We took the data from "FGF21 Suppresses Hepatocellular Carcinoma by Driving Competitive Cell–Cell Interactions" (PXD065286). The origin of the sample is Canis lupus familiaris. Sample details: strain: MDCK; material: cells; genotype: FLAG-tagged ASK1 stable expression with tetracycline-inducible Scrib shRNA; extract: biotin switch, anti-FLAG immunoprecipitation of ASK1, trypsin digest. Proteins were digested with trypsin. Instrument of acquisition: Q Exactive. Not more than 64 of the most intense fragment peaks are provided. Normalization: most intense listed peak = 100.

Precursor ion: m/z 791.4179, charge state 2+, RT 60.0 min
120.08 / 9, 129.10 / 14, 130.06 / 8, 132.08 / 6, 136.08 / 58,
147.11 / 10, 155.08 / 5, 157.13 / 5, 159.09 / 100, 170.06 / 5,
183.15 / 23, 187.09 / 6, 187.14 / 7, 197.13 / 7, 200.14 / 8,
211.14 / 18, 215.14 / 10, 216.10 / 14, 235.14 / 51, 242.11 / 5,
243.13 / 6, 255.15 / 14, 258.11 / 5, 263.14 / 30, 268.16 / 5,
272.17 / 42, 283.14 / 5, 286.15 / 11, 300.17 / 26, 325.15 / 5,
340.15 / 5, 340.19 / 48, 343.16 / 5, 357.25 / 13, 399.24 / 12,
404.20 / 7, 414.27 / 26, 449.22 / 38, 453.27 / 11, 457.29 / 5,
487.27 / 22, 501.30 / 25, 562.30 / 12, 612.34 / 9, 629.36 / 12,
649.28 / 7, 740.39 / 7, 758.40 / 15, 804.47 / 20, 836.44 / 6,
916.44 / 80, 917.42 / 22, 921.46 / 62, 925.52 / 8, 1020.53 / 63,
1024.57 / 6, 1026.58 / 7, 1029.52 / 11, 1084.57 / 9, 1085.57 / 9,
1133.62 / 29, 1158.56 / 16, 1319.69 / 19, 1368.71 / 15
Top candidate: YVWLVYEQSGPLK (0.99)
Mods: none; Monoisotopic mass: 1580.8239 Da; Error: -1.7 ppm; Explained intensity: 64%; Backbone bonds with an ion: 10 of 12; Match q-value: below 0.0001; Order not fixed by the main ion series: Y1-V2, P11-L12
Peaks accounted for:
120.08 / 9 <none>, 129.10 / 14 <y1-H2O>, 130.06 / 8 <none>, 132.08 / 6 <none>, 136.08 / 58 <immonium Y>,
147.11 / 10 <y1>, 155.08 / 5 <int(GP)>, 157.13 / 5 <none>, 159.09 / 100 <immonium W>, 170.06 / 5 <none>,
183.15 / 23 <int(PL-CO)>, 187.09 / 6 <none>, 187.14 / 7 <none>, 197.13 / 7 <none>, 200.14 / 8 <none>,
211.14 / 18 <int(PL)>, 215.14 / 10 <none>, 216.10 / 14 <int(QS)>, 235.14 / 51 <a2>, 242.11 / 5 <int(SGP)>,
243.13 / 6 <none>, 255.15 / 14 <none>, 258.11 / 5 <int(EQ)>, 263.14 / 30 <b2>, 268.16 / 5 <int(GPL)>,
272.17 / 42 <int(WL-CO)>, 283.14 / 5 <none>, 286.15 / 11 <int(VW)>, 300.17 / 26 <int(WL)>, 325.15 / 5 <none>,
340.15 / 5 <none>, 340.19 / 48 <none>, 343.16 / 5 <none>, 357.25 / 13 <y3>, 399.24 / 12 <int(VWL)>,
404.20 / 7 <none>, 414.27 / 26 <y4>, 449.22 / 38 <b3>, 453.27 / 11 <none>, 457.29 / 5 <none>,
487.27 / 22 <none>, 501.30 / 25 <y5>, 562.30 / 12 <b4>, 612.34 / 9 <y6-NH3>, 629.36 / 12 <y6>,
649.28 / 7 <none>, 740.39 / 7 <y7-H2O>, 758.40 / 15 <y7>, 804.47 / 20 <none>, 836.44 / 6 <none>,
916.44 / 80 <none>, 917.42 / 22 <none>, 921.46 / 62 <y8>, 925.52 / 8 <none>, 1020.53 / 63 <y9>,
1024.57 / 6 <none>, 1026.58 / 7 <none>, 1029.52 / 11 <none>, 1084.57 / 9 <none>, 1085.57 / 9 <none>,
1133.62 / 29 <y10>, 1158.56 / 16 <none>, 1319.69 / 19 <y11>, 1368.71 / 15 <none>